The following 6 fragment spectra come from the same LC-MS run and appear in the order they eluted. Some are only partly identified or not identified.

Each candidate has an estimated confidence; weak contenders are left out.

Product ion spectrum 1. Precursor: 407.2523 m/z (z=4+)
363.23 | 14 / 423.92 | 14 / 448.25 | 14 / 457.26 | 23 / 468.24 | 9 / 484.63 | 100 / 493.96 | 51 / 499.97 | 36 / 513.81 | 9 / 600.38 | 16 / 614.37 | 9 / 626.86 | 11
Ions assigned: 600.38 is y5 | 363.23 is b6 2+ | 457.26 is b8 2+ +TS | 513.81 is b9 2+ +L | 423.92 is b11 3+ +SR | 493.96 is b13 3+ +PI | 448.25 is b8-H2O 2+ | 626.86 is b11-NH3 2+
Best match: RRGIEITSLSRPIK (0.70)

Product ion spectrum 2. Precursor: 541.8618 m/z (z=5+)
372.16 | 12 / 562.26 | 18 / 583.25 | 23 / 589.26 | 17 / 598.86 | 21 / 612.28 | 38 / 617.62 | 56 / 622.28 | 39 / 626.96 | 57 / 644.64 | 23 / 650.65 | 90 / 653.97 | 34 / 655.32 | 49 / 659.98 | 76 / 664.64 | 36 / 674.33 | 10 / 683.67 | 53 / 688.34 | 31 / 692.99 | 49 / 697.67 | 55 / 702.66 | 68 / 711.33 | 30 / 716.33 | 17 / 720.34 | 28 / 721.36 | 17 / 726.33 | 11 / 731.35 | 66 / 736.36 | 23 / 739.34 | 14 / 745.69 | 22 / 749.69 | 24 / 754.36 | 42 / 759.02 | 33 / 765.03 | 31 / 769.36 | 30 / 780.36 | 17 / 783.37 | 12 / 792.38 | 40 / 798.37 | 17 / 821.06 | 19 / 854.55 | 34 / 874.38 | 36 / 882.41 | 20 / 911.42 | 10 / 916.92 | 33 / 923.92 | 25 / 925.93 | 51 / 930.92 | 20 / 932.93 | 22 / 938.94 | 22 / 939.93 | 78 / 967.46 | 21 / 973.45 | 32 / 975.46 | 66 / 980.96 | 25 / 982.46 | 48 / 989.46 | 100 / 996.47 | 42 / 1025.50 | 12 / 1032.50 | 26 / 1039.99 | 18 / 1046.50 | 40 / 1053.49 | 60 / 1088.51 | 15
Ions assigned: no assignments
Best match: unassigned

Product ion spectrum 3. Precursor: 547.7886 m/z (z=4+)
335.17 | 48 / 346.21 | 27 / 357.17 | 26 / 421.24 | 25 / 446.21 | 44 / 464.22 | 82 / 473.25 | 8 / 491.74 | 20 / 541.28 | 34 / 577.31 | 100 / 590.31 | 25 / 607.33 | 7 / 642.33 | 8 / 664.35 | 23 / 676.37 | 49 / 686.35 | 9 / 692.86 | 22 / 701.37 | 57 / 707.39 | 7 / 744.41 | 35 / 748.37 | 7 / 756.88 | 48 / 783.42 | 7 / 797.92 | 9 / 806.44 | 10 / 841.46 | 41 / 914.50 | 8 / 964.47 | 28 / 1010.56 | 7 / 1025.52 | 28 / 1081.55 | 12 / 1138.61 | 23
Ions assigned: 335.17 is y3 +GMK | 464.22 is y4 +E | 577.31 is y5 +I | 676.37 is y6 +V | 491.74 is b8 2+ | 1081.55 is b9 +V | 541.28 is b9 2+ | 664.35 is b11 2+ +VF | 692.86 is b12 2+ +G | 756.88 is b13 2+ +Q | 806.44 is b14 2+ +V | 446.21 is y4-H2O | 964.47 is b8-H2O | 748.37 is b13-NH3 2+ | 797.92 is b14-NH3 2+ | 346.21 is int VVF
Best match: TSWLDNKHVVFGQVIEGMK (0.90)
Matched intensity: 64%

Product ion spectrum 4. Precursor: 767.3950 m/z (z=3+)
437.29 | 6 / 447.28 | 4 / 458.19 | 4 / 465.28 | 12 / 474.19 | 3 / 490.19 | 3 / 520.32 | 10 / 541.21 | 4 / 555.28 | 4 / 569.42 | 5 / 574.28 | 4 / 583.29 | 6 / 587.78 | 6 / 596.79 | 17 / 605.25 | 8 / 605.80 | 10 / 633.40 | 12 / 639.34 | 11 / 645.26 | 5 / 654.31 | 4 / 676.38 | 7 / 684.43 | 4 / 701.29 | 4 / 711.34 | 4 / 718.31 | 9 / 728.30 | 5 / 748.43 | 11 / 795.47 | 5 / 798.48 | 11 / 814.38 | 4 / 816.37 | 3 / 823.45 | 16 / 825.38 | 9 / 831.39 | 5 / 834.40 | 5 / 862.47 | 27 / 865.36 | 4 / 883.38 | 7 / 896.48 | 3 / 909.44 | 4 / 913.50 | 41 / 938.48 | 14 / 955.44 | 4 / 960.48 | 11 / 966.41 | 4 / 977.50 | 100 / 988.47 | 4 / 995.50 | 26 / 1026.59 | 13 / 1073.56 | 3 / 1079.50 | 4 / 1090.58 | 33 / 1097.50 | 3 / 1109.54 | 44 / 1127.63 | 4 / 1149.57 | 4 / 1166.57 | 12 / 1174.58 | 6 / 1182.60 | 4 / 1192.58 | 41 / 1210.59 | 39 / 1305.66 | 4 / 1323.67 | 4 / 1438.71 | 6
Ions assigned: no assignments
Best match: not identified
Part of the spectrum fits: IITHPNFNGNTLDNDIM(ox)LIK (3+), giving 465.28 is b4 | 520.32 is y4 | 633.40 is y5 | 676.38 is b6 | 748.43 is y6 | 823.45 is b7 | 862.47 is y7 | 977.50 is y8 | 1090.58 is y9 | 1305.66 is y11

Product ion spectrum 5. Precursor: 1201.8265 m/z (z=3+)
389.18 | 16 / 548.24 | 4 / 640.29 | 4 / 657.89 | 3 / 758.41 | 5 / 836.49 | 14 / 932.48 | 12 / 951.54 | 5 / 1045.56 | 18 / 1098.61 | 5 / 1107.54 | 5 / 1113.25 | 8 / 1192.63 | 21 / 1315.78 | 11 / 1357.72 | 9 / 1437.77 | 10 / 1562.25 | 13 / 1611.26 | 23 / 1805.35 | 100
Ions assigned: no assignments
Best match: unknown

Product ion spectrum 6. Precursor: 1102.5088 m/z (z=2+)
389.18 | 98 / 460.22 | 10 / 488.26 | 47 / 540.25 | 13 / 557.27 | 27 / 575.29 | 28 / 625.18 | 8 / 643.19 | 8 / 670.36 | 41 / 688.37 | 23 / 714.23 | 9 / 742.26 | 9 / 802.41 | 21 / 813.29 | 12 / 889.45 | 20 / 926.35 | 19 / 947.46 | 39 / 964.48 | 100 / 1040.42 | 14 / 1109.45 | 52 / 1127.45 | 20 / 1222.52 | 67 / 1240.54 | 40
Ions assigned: no assignments
Best match: no confident match

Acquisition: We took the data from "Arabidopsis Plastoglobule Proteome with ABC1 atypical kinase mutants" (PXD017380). Sample: Arabidopsis thaliana. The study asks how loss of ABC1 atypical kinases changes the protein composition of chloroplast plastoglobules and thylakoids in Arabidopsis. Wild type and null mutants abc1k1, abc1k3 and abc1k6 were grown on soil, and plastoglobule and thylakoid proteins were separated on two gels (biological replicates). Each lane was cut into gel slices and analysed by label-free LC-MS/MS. Experimental condition: strain: Col-0; time: 2.5 weeks growth; medium: soil, 16 hour photoperiod. Digestion protease: trypsin. These spectra were measured on Q Exactive.